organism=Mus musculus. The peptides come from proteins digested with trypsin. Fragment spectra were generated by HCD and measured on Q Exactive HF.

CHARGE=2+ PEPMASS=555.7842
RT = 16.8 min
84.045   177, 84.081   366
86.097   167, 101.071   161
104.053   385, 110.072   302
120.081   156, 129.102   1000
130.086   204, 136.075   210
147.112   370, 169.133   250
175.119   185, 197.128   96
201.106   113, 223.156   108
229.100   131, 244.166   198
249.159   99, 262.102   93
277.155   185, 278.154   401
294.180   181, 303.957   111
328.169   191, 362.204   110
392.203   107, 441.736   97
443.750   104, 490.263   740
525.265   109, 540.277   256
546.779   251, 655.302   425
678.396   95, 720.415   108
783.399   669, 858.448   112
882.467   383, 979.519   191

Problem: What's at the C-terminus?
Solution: Arginine (R)

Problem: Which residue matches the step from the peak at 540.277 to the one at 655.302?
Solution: A gap of 115.025 fits aspartate (D), residue mass 115.027.

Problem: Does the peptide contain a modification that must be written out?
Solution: No, there is none to report.

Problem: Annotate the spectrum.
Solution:
ion	m/z
y1	175.119
y4	540.277
y5	655.302
y6	783.399
y6^2	392.203
y7	882.467
y7^2	441.736
y8	979.519
y8^2	490.263
b2	229.100
b3	328.169
a2	201.106
p-H2O^2	546.779
internal-PV-CO	169.133
internal-PV	197.128
imm(K-NH3)	84.081
imm(M)	104.053
imm(Y)	136.075

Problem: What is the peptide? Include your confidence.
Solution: MPVKDTTYR (prob. 99%)

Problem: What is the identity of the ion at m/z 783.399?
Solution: m/z 783.399 is y6: the last 6 residues (KDTTYR), charge 1+.

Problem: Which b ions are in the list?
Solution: b2 and b3.

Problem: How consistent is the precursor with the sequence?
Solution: We calculate m/z 555.7842, so the error is -0.1 ppm.